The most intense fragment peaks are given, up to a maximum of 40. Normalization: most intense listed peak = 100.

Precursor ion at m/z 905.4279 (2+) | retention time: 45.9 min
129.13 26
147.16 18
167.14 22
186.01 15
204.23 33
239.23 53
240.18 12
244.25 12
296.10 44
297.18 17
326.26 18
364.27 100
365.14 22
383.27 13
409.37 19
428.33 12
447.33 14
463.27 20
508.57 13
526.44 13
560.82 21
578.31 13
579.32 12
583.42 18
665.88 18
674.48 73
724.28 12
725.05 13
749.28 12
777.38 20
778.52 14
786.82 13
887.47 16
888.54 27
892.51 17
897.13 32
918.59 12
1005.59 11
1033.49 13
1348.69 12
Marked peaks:
147.16: y1 +K
204.23: y2 +G
364.27: y3 +C[Carbamidomethyl]
463.27: y4 +V
578.31: y5 +D
918.59: y8 +LNL
1033.49: y9 +D
239.23: b2 +TH
326.26: b3 +S
526.44: b5 +TV
583.42: b6 +G
777.38: b7 +H[Carbamidomethyl]
892.51: b8 +D
1005.59: b9 +L
674.48: b12²⁺ +NLD
129.13: y1-H2O
409.37: b4-H2O
365.14: y3 isotope
Proposed peptide: THSTVGH[Carbamidomethyl]DLNLDVC[Carbamidomethyl]GK (0.60); or TH[Carbamidomethyl]STVGHDLNLDVC[Carbamidomethyl]GK (0.15); or [Carbamidomethyl]-THSTVGHDLNLDVC[Carbamidomethyl]GK (0.10)
Same sequence; the site is what is uncertain.

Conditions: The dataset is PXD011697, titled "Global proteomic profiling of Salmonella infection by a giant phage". Sample conditions: organism: Salmonella enterica serovar Typhimurium; material: cells; medium: M9CA medium with glucose. The peptides come from proteins digested with trypsin. Instrument = Orbitrap Fusion Lumos. MS2 resolution: low (0.5 m/z tolerance).